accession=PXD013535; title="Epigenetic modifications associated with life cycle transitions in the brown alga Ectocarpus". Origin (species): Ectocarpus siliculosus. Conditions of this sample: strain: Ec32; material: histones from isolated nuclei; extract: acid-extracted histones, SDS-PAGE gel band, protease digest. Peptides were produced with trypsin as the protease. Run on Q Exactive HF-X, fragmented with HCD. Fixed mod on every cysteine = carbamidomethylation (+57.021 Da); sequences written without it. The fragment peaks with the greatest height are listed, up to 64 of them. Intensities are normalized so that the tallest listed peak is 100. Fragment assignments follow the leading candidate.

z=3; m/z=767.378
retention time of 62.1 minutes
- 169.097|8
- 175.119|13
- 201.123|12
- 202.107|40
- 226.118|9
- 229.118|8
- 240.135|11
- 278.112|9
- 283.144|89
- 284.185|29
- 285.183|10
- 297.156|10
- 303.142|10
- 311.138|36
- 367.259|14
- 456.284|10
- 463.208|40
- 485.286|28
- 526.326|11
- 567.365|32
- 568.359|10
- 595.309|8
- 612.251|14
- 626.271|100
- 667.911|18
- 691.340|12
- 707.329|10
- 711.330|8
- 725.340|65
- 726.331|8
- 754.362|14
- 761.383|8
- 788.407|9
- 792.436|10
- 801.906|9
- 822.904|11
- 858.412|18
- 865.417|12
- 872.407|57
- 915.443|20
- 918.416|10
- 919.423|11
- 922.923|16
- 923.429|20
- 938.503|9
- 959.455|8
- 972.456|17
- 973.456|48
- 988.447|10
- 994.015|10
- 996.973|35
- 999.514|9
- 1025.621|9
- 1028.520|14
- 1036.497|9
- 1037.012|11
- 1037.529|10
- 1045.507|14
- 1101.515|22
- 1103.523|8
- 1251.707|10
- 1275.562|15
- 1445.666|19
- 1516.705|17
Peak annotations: [(201.123, "a2"), (229.118, "b2"), (303.142, "y2"), (456.284, "b4"), (463.208, "b9-NH3^2+"), (691.340, "y18^3+"), (761.383, "prec-H2O^3+"), (788.407, "y6"), (865.417, "y15^2+"), (922.923, "y16^2+"), (923.429, "y16^2+ isotope"), (972.456, "y17^2+"), (1036.497, "y18^2+"), (1045.507, "y8")]
Putative IDs:
  VEKVN(deam)GANEEALEQTLRDFH (prob. 0.65)
  none of these (prob. 0.35)